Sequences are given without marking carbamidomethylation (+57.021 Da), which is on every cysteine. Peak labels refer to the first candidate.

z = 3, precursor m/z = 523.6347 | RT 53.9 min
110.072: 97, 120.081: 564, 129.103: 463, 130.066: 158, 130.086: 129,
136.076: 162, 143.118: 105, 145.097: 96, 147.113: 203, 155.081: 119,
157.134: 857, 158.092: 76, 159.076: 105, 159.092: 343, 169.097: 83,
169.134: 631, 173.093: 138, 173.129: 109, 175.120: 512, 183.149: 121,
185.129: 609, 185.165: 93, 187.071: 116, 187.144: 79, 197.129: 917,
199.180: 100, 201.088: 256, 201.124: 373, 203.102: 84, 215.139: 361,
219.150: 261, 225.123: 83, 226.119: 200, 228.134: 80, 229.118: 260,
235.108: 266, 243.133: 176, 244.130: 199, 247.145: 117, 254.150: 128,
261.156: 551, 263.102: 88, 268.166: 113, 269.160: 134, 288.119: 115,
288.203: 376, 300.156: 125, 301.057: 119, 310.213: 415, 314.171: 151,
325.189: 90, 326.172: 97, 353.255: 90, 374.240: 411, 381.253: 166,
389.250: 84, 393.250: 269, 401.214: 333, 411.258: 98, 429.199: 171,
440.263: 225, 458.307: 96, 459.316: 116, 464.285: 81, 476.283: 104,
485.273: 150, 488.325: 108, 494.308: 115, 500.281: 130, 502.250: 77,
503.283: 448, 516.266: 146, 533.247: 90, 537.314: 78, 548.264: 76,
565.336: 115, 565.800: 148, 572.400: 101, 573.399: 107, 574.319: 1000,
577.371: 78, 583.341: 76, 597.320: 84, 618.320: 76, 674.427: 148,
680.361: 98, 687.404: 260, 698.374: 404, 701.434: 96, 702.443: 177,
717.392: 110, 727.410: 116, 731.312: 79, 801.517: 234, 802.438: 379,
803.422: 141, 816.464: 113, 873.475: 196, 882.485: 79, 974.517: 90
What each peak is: y1 +K at 147.113 | y2 +N at 261.156 | y3 +L at 374.240 | y4 +E at 503.283 | y5 +A at 574.319 | y6 +L at 687.404 | y7 +D at 802.438 | y8 +A at 873.475 | y9 +T at 974.517 | b2 +LA at 185.129 | b4 +PV at 381.253 | b9 at 882.485 | y1-H2O at 129.103 | y1-NH3 at 130.086 | y2-NH3 at 244.130 | y4-H2O at 485.273 | b6-H2O at 577.371 | a2 at 157.134 | a4 at 353.255 | int APV at 268.166 | int TAD at 288.119 | int ADL at 300.156 | int PVL at 310.213 | int LAE at 314.171 | int PVLT at 411.258 | int DLAE at 429.199
Candidate: LAPVLTTADLAELNK - 0.99
Molecular formula: C70H121N17O23; Calculated monoisotopic mass: 1567.8821 Da; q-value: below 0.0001; Organism: Frankia alni; Precursor neutral mass: 1567.882 Da

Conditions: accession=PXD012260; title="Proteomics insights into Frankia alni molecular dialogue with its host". Organism of origin: Frankia alni ACN14a. Experimental condition: strain: ACN14a. Peptides were produced with trypsin as the protease. For these measurements the instrument was Q Exactive.